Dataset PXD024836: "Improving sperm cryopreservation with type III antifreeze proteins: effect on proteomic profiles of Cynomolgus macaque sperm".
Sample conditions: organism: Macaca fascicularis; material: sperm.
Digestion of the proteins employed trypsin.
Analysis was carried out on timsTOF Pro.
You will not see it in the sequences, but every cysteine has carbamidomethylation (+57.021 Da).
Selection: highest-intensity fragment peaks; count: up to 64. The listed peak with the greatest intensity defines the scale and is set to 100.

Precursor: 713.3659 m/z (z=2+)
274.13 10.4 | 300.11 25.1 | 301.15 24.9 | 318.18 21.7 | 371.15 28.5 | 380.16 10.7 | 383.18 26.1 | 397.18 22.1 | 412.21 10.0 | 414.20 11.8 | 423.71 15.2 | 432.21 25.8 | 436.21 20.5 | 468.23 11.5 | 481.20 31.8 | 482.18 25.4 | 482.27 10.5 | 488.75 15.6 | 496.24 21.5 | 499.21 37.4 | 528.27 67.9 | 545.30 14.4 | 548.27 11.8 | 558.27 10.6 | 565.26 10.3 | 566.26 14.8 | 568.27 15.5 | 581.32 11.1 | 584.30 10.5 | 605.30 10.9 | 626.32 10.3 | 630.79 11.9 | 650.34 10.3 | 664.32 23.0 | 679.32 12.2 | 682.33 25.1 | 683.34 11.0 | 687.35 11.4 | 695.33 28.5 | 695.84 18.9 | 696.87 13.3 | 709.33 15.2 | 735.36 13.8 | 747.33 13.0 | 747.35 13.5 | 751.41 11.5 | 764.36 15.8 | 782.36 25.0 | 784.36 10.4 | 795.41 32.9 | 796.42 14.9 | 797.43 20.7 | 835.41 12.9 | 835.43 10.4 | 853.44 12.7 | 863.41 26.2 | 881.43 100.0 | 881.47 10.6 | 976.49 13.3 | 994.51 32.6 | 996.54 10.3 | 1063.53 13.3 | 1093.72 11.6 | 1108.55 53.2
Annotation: b9 (881.43), y4-NH3 (528.27), b11 (1108.55), b5 (499.21), b10 (994.51), b5-H2O (481.20), int. APSD (371.15), b7 (695.33), b9-H2O (863.41), b5-NH3 (482.18), int. PSD (300.11), b8 (782.36), y2 (318.18), b8-H2O (764.36), y4 (545.30), b10-H2O (976.49), a9 (853.44)
Putative IDs:
* QAPSDPVSVLNWL - confident
Error: -8.9 ppm
Bonds covered: 6 of 12
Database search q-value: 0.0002
Cleavage: one end was not made by the enzyme
Residues whose order the peaks leave open: Q1-D5, P6-V7, W12-L13